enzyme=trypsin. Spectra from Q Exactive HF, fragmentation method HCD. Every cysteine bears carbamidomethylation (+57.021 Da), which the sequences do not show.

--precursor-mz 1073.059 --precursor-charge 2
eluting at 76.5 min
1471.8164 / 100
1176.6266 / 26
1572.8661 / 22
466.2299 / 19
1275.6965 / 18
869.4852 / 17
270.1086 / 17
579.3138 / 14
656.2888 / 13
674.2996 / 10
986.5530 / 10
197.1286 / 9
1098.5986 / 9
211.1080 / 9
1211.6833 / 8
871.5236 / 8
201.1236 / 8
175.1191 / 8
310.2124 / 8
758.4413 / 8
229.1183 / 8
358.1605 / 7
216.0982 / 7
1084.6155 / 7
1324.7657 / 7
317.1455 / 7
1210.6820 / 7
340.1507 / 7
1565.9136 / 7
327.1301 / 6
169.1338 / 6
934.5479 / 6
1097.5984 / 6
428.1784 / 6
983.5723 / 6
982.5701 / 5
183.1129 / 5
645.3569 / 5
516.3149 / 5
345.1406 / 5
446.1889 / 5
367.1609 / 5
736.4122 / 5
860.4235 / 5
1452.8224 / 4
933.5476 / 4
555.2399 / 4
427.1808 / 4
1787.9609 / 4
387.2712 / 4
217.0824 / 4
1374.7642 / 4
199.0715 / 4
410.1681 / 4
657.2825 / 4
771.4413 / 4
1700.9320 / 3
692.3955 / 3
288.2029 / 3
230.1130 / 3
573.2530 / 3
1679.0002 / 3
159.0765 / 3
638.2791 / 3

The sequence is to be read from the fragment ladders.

With a charge of 2+, the precursor at m/z 1073.059 amounts to 2144.103 Da as a neutral molecule.

y series, C-terminal end first, starting from the mass of water plus a proton (19.018):
y1 175.1191: +156.1013 = R
y2 288.2029: +113.0838 = L/I
y3 387.2712: +99.0683 = V
y4 516.3149: +129.0437 = E
y5 645.3569: +129.0420 = E
y6 758.4413: +113.0844 = L/I
y7 871.5236: +113.0823 = L/I
y8 986.5530: +115.0294 = D
y9 1176.6266: +190.0736 = W(+3.99)
y10 1275.6965: +99.0699 = V
y11 1374.7642: +99.0677 = V
y12 1471.8164: +97.0522 = P
y13 1572.8661: +101.0497 = T
y14 1700.9320: +128.0659 = Q
y15 1787.9609: +87.0289 = S
From the final y ion to the full peptide (MH+): 357.15 = a gap of unknown composition

b series from the N-terminal end, starting value H+ (1.007):
b2 229.1183: +228.1110 = a mass that would fit D + L/I, or E + V, or M + P
b3 358.1605: +129.0422 = E
b5 573.2530: +215.0925 = a mass that would fit N + T, or Q + S
b6 674.2996: +101.0466 = T

What the steps support is <gap 228.1110>ESQTPVVW(+3.99)DLLEEVLR; they leave the rest open. Read L as L or I.

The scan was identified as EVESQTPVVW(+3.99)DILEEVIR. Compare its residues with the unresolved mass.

The gap of 228.1110 is EV, calculated 228.111.
Calculated mass 2144.100 Da; observed 2144.103 Da.

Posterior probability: 90%
Matched peaks: 169.1338: int PV-28, 175.1191: y1, 197.1286: int PV, 199.0715: int ES-18, 201.1236: a2, 211.1080: b2-18, 216.0982: int SQ, 217.0824: int ES, 229.1183: b2, 230.1130: int QT, 288.2029: y2, 317.1455: int SQT, 327.1301: int ESQ-18, 340.1507: b3-18, 345.1406: int ESQ, 358.1605: b3, 387.2712: y3, 427.1808: b4-18, 446.1889: int ESQT, 516.3149: y4, 555.2399: b5-18, 573.2530: b5, 645.3569: y5, 656.2888: b6-18, 674.2996: b6, 736.4122: y12^2+, 758.4413: y6, 871.5236: y7, 986.5530: y8, 1176.6266: y9, 1275.6965: y10, 1374.7642: y11, 1471.8164: y12, 1572.8661: y13, 1700.9320: y14, 1787.9609: y15